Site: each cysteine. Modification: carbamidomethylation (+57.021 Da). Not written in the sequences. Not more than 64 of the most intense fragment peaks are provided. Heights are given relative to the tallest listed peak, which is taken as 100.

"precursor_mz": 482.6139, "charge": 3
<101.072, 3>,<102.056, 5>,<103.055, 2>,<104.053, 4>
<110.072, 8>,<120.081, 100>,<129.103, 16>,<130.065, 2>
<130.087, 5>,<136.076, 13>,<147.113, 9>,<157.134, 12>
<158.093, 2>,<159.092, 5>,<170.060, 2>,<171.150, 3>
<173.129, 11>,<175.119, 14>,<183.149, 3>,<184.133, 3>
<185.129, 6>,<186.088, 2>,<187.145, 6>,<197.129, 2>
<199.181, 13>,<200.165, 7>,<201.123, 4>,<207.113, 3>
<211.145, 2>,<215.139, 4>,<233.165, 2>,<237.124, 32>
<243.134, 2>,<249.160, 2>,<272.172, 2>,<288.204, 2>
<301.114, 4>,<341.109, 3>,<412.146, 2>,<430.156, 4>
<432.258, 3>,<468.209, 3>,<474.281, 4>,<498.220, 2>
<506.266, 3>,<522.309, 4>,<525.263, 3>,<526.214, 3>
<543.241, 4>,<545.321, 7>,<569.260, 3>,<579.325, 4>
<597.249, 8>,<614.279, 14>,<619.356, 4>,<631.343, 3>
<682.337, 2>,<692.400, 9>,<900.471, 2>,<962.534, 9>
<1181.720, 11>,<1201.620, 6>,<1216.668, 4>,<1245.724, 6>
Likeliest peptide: TVM[Oxidation]LRPLPLFSR, probability 90%
PTMs: oxidation on M3; Chemical formula: C66H112N18O16S; Theoretical neutral mass: 1444.8224 Da; Error: -1.8 ppm; Matched intensity: 35%; Measured neutral mass: 1444.820 Da; Order taken from the database: T1-V2, M3-L7, L9-S11
Fragment matches:
  120.081 immonium F
  175.119 y1
  1181.720 y10-CH4SO
  173.129 a2
  1245.724 y10
  201.123 b2
  522.309 y4
  619.356 y5
  104.053 immonium M
  158.093 y1-NH3

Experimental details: Taxon: Trypanosoma brucei. Experimental condition: material: cells; time: bloodstream form. The peptides come from proteins digested with trypsin. Instrument | Q Exactive. Peaks come from MaxQuant's processed lists, in which most multiply charged fragments are given as 1+.